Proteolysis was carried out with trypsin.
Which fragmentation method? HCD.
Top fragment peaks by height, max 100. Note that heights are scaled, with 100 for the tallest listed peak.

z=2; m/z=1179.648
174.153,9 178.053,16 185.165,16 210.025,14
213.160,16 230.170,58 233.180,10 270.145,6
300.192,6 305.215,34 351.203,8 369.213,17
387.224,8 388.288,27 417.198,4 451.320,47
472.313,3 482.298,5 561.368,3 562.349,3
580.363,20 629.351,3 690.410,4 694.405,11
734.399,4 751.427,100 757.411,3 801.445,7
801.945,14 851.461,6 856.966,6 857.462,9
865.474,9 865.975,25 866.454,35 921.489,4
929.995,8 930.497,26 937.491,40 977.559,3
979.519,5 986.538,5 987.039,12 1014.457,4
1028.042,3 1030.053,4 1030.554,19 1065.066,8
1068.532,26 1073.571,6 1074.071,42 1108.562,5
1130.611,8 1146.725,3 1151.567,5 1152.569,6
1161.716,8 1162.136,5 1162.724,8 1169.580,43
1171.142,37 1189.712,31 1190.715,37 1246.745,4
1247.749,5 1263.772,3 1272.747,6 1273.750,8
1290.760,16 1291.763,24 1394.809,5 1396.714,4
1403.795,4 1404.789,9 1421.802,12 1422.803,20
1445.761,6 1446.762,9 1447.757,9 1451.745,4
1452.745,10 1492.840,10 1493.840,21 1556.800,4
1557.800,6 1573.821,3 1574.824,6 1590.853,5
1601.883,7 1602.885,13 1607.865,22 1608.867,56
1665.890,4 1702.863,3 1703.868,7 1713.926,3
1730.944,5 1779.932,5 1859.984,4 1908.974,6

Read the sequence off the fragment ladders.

Converting the precursor at m/z 1179.648 (2+) to neutral mass gives 2357.281 Da.

y series (read from the C-terminus; start 19.018, water plus a proton):
y1 451.320: +432.302 = K(+304.21)
y2 580.363: +129.043 = E
y3 694.405: +114.042 = N
y4 751.427: +57.022 = G
y5 866.454: +115.027 = D
y6 937.491: +71.037 = A
y7 1068.532: +131.041 = M
y8 1169.580: +101.048 = T
y9 1601.883: +432.303 = K(+304.21)
The gap from the last y ion to the whole peptide (MH+) is 756.41, which corresponds to an unresolved gap

b series, read from the N-terminus, beginning at a proton (1.007):
b2 213.160: +212.153 = a gap that fits L/I + V (order open)
b3 300.192: +87.032 = S
b4 387.224: +87.032 = S
b6 629.351: +242.127 = a gap that fits E + L/I (order open)
b7 757.411: +128.060 = Q
b8 1189.712: +432.301 = K(+304.21)
b9 1290.760: +101.048 = T
b10 1421.802: +131.042 = M
b11 1492.840: +71.038 = A
b12 1607.865: +115.025 = D

Together the steps give (212.153 Da)SS(242.127 Da)QK[TMTpro]TMADGNEK[TMTpro], with each open stretch written as its mass.

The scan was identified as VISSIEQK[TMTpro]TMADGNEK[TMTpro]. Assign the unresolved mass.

212.153 = VI (calculated 212.152)
242.127 = IE (calculated 242.127)
Whole peptide: calculated 2357.276 Da, measured 2357.281.

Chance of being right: 0.99
Identified fragments:
451.320,y1
580.363,y2
694.405,y3
751.427,y4
866.454,y5
937.491,y6
1068.532,y7
1169.580,y8
1601.883,y9
801.445,y9++
865.474,y10++
929.995,y11++
986.538,y12++
1030.053,y13++
1073.571,y14++
213.160,b2
300.192,b3
387.224,b4
629.351,b6
757.411,b7
1189.712,b8
1290.760,b9
1421.802,b10
1492.840,b11
1607.865,b12
562.349,y2-H2O
734.399,y4-NH3
1151.567,y8-H2O
856.966,y10-NH3++
921.489,y11-NH3++
1065.066,y14-NH3++
369.213,b4-H2O
482.298,b5-H2O
1272.747,b9-H2O
1403.795,b10-H2O
185.165,a2
1161.716,a8
1171.142,precursor-NH3++
417.198,int SSIE
561.368,int QK[TMTpro]
690.410,int EQK[TMTpro]
305.215,cleaved tag
857.462,y10-NH3++ isotope
1152.569,y8-H2O isotope
1162.724,a8 isotope
1190.715,b8 isotope
1273.750,b9-H2O isotope
1291.763,b9 isotope
1422.803,b10 isotope
1602.885,y9 isotope